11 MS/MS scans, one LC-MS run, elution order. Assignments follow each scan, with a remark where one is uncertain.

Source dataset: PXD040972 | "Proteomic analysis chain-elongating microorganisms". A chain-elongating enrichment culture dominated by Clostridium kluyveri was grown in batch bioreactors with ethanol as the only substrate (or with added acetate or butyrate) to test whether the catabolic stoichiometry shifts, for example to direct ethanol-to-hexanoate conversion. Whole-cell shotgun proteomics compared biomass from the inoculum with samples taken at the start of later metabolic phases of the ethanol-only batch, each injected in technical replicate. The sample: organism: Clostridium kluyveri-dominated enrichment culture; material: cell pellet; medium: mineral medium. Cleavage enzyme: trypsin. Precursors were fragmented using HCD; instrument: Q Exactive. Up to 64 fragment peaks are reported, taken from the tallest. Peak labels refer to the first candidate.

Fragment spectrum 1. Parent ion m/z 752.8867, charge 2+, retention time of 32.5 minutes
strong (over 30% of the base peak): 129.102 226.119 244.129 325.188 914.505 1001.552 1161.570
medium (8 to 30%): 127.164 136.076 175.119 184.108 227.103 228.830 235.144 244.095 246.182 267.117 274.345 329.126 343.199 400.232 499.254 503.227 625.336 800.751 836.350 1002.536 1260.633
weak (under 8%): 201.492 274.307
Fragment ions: y1 +R (175.119) | y10 (914.505) | y11 +S (1001.552) | y12 +C[+57.0215] (1161.570) | y13 +V (1260.633) | b2 +DK (244.129) | b3 +V (343.199) | b4 +C[+57.0215] (503.227) | b2-H2O (226.119) | b2-NH3 (227.103) | b3-H2O (325.188)
Proposed peptides: {"DKVC[+57.0215]SPGGSTIAGVR at M+1": "probable, 90%"}
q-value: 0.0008
Measured neutral mass: 1503.759 Da (M+1 peak)

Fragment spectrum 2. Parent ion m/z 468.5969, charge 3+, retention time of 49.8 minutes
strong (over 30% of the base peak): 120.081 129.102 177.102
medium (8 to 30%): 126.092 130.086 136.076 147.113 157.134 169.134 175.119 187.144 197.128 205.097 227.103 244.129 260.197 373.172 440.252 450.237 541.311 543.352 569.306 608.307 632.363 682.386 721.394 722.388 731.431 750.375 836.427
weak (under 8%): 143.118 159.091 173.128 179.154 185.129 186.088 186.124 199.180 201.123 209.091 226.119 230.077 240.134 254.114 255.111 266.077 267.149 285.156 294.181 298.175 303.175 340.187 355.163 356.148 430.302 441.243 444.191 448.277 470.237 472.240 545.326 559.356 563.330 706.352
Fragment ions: y1 +K (147.113) | y2 +I (260.197) | y4 +ST (448.277) | y5 +C[+57.0215] (608.307) | y6 +I (721.394) | b4 (470.237) | b5 +V (569.306) | b5++ (285.156) | b6 +I (682.386) | y1-H2O (129.102) | y1-NH3 (130.086) | b2-NH3 (255.111) | a5 (541.311)
Proposed peptides: {"DRPTVIIC[+57.0215]STIK at M+1": "confident, 99%"}
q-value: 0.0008
Measured neutral mass: 1402.769 Da (M+1 peak)

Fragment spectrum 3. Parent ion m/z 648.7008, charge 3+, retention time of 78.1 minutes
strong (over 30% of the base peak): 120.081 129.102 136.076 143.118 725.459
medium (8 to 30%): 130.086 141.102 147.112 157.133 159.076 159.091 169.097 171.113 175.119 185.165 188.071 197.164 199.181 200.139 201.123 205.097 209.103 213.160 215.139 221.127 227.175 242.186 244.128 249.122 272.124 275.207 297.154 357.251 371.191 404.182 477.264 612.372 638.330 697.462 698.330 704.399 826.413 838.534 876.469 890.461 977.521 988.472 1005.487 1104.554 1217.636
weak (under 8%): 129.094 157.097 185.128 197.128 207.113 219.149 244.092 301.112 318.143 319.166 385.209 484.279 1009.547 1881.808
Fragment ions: y1 +K (147.112) | y2 +K (275.207) | y4 +SD (477.264) | y6 +NI (704.399) | y8 +GE (890.461) | y9 +D (1005.487) | y10 +V (1104.554) | y11 +L (1217.636) | b2 +KI (242.186) | b6 (612.372) | b7 +I (725.459) | b8 +L (838.534) | y1-H2O (129.102) | y1-NH3 (130.086) | y9-NH3 (988.472) | b3-H2O++ (141.102) | a7 (697.462) | internal GVD (272.124) | internal GEN (301.112) | internal GVDV (371.191) | internal IGVD (385.209)
Proposed peptides: {"KIGVDVILVDGENISDKK at M+2": "confident, 99%"}
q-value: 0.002
Measured neutral mass: 1943.081 Da (M+2 peak)

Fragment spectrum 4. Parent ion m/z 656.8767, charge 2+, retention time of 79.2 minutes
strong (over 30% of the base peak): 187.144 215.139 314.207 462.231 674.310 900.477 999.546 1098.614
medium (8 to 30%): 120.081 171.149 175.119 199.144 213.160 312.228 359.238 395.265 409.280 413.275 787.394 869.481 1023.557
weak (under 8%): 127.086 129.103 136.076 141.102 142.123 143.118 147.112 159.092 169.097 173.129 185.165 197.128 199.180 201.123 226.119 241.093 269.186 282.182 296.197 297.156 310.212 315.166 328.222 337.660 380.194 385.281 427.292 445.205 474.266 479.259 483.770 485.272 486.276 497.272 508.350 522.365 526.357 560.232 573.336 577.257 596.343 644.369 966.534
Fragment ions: y1 +R (175.119) | y4 +SGE[+14.0157] (462.231) | y5 +D (577.257) | y6 +P (674.310) | y6++ (337.660) | y7 +L (787.394) | y8 +I (900.477) | y9 +V (999.546) | y10 +V (1098.614) | b2 +TI (215.139) | b3 +V (314.207) | b4 +V (413.275) | b5 +I (526.357) | y4-NH3 (445.205) | y5-NH3 (560.232) | b2-H2O (197.128) | b3-H2O (296.197) | b4-H2O (395.265) | b5-H2O (508.350) | a2 (187.144) | a4 (385.281) | internal VV-CO (171.149) | internal IV-CO (185.165) | internal VV (199.144) | internal IV (213.160) | internal IVV (312.228)
Proposed peptides: {"TIVVILPDSGE[+14.0157]R": "probable, 85%"}
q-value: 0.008
Measured neutral mass: 1311.739 Da

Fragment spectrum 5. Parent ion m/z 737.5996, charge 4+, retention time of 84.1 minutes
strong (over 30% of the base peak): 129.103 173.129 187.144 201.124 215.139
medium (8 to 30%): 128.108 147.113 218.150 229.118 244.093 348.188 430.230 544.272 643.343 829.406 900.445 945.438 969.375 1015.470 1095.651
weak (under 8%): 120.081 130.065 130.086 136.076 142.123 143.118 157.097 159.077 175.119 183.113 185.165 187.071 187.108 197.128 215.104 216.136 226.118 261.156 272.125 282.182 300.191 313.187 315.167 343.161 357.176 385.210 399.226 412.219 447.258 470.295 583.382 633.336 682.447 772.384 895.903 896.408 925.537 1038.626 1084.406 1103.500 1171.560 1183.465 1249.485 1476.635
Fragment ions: y1 +K (147.113) | y2 +N (261.156) | y3 +S (348.188) | y4 +V (447.258) | y5 +W (633.336) | y8 +HM[+15.9949]W (1103.500) | b2 +SI (201.124) | b3 +V (300.191) | y1-H2O (129.103) | y1-NH3 (130.086) | y4-NH3 (430.230) | b2-H2O (183.113) | b3-H2O (282.182) | a2 (173.129) | internal PSK (313.187) | immonium Y (136.076)
Proposed peptides: {"SIVEPSKDTTDYEHLQHM[+15.9949]WWVSNK at M+1": "probable, 85%"}
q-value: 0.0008
Measured neutral mass: 2946.369 Da (M+1 peak)

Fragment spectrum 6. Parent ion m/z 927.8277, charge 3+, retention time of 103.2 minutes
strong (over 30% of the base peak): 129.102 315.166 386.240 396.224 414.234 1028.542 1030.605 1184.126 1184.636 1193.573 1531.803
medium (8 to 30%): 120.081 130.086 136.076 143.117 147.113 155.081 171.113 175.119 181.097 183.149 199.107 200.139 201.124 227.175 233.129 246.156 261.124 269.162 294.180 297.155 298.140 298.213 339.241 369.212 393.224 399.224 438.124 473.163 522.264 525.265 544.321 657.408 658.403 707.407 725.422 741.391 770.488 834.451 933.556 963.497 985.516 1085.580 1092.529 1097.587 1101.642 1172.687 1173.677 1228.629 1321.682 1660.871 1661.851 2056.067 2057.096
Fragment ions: y1 +R (175.119) | y2 +A (246.156) | y3 +F (393.224) | y4 +E (522.264) | y7 +QAL (834.451) | y8 +E (963.497) | y9 +E (1092.529) | y10 +T (1193.573) | y11 +K (1321.682) | y13 +PI (1531.803) | y14 +E (1660.871) | y18 (2056.067) | y18++ (1028.542) | y21++ +PTI (1184.126) | b2 +KA (200.139) | b3 +D (315.166) | b4 +V (414.234) | b7 +PTI (725.422) | b3-H2O (297.155) | b3-NH3 (298.140) | b4-H2O (396.224) | b4-NH3++ (199.107) | b7-H2O (707.407) | b19-H2O (2057.096) | a4 (386.240) | internal GI-CO (143.117) | internal PG (155.081) | internal GI (171.113) | internal PIK (339.241) | internal TIPG (369.212) | internal PGIQE (525.265) | immonium F (120.081) | y21++ 13C (1184.636)
Proposed peptides: {"KADVPTIPGIQEPIKTEEQALEFAR at M+1": "probable, 90%"}
Measured neutral mass: 2780.461 Da (M+1 peak)

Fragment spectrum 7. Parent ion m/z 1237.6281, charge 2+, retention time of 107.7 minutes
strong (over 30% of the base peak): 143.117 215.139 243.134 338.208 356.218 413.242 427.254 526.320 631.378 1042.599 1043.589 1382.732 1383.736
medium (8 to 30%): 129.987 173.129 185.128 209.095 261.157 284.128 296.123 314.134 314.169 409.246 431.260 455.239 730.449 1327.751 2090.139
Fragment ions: y2 +NK (261.157) | y4 +GL (431.260) | y6 +SL (631.378) | y7 +V (730.449) | y10 +PTN (1042.599) | y13 +PEN (1382.732) | b2 +EI (243.134) | b3 +I (356.218) | b4 +A (427.254) | b5 +V (526.320) | b3-H2O (338.208) | b4-H2O (409.246) | a2 (215.139) | internal IA (185.128) | y13 13C (1383.736)
Proposed peptides: {"EIIAVTDSFDPENPTNVSLGLNK at M+1": "probable, 90%"}
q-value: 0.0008
Measured neutral mass: 2473.242 Da (M+1 peak)

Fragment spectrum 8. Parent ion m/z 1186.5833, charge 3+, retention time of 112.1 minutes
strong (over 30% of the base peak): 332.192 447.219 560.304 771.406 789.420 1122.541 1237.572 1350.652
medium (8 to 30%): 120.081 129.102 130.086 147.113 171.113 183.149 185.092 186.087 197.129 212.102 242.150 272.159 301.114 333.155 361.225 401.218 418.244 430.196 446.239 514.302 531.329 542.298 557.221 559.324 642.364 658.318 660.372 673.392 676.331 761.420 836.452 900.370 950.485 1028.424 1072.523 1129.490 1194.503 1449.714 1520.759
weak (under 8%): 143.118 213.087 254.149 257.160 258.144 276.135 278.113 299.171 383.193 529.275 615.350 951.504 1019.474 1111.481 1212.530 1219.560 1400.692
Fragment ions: nothing assigned
Proposed peptides: no reliable match
Measured neutral mass: 3556.728 Da

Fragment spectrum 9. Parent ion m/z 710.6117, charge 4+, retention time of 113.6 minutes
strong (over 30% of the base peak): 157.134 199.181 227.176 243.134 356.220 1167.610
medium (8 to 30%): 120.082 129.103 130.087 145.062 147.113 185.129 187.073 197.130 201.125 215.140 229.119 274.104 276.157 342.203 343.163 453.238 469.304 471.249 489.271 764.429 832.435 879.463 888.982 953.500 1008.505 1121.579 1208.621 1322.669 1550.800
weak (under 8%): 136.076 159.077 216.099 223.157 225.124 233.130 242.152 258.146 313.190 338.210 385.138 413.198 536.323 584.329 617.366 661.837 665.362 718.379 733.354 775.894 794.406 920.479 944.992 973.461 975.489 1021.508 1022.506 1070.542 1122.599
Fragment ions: y1 +K (147.113) | y4 +FNK (536.323) | y5 +E (665.362) | y6 +E (794.406) | y8 +YL (1070.542) | y9 +P (1167.610) | y14++ (920.479) | b2 +AL (185.129) | b3 +Q (313.190) | y1-H2O (129.103) | y1-NH3 (130.087) | a2 (157.134) | internal SGE (274.104) | internal FQH (413.198) | immonium F (120.082) | immonium Y (136.076)
Proposed peptides: {"ALQSGEIDANFFQHIPYLEEFNKK at M+1": "probable, 85%"}
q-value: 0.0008
Measured neutral mass: 2838.418 Da (M+1 peak)

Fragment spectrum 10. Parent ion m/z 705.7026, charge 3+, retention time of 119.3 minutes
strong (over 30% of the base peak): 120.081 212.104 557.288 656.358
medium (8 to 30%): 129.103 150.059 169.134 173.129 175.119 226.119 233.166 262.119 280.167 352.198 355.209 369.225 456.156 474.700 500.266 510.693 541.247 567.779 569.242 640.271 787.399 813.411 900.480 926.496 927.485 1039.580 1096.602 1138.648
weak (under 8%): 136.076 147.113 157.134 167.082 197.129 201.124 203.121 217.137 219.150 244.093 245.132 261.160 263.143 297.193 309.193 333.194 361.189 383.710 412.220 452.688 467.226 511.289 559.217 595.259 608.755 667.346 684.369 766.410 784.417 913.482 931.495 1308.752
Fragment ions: y1 +K (147.113) | y3 +HA (355.209) | y6 +SLE (684.369) | y7 +E (813.411) | y8 +L (926.496) | y9 +I (1039.580) | y10 +V (1138.648) | y12 +GI (1308.752) | b3 +GGF (262.119) | b4 +V (361.189) | y1-H2O (129.103) | y2-NH3 (201.124) | y4-NH3 (467.226) | y6-NH3 (667.346) | y9-H2O++ (511.289) | a4 (333.194) | internal GEG (244.093) | immonium F (120.081)
Proposed peptides: {"GGFVMGEGAGIVILESLEHAK at M+1": "confident, 99%"}
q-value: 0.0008
Measured neutral mass: 2114.086 Da (M+1 peak)

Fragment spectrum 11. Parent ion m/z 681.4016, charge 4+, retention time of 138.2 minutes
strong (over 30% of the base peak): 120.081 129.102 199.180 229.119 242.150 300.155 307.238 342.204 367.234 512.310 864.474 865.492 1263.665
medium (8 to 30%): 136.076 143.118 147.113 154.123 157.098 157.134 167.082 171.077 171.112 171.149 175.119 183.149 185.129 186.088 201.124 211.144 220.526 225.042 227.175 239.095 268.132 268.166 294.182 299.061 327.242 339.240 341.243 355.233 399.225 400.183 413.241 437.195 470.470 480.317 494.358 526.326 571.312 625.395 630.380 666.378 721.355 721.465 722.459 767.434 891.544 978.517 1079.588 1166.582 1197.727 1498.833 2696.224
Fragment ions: y1 +K (147.113) | y2 +F (294.182) | y6 (666.378) | y7 +T (767.434) | y8 +P (864.474) | y9 +N (978.517) | y10 +T (1079.588) | y11 +S (1166.582) | y12 +P (1263.665) | b2 +LI (227.175) | b3 +D (342.204) | b5 +IA (526.326) | b6 +V (625.395) | b7 +P (722.459) | y1-H2O (129.102) | a2 (199.180) | internal IAG (242.150) | internal AVP (268.166) | internal DIA (300.155) | internal IAGL (355.233) | internal VPLG (367.234) | internal DIAV (399.225) | internal PSTN (400.183) | internal IDIA (413.241) | internal PLGVI (480.317) | internal PTSTAI (571.312) | immonium F (120.081)
Proposed peptides: {"LIDIAVPLGVIAGLIPSTNPTSTAIFK at M+1": "confident, 99%"}
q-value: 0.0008
Measured neutral mass: 2721.577 Da (M+1 peak)